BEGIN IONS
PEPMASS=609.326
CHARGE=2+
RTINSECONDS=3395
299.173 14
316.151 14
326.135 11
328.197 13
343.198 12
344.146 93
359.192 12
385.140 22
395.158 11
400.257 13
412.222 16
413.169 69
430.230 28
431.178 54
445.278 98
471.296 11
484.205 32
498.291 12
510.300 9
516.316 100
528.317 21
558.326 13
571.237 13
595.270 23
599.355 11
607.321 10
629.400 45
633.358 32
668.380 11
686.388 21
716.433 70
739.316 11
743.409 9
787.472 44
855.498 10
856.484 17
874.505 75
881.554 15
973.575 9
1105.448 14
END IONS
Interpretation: DEVSASLAKQGL
Match probability: 99%
Modifications: none | Molecular formula: C51H88N14O20 | Intensity explained: 72% | Bond coverage: 7 of 11 | Organism: Camelus dromedarius | Neutral mass: 1216.637 Da | Residues the ladder does not order: D1-E2, K9-L12
Interpreted peaks: y3-H2O at 299.17, a3 at 316.15, b3-H2O at 326.14, int(AKQ) at 328.20, int(ASLA) at 343.20, b3 at 344.15, int(SASL) at 359.19, int(SLAK) at 400.26, b4-H2O at 413.17, b4 at 431.18, y4 at 445.28, b5-H2O at 484.21, y5 at 516.32, b6-H2O at 571.24, y6 at 629.40, y7 at 716.43, y8 at 787.47, y9-H2O at 856.48, y9 at 874.51, y10 at 973.58

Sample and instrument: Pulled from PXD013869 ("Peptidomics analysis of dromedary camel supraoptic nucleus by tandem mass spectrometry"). The sample was obtained from Camelus dromedarius. Conditions of this sample: run type: fraction series; material: supraoptic nucleus; setting: winter; extract: aqueous 2,5-dihydroxybenzoic acid extract, C18 HPLC fraction. There was no protease digestion in this experiment. The instrument in this experiment was impact HD.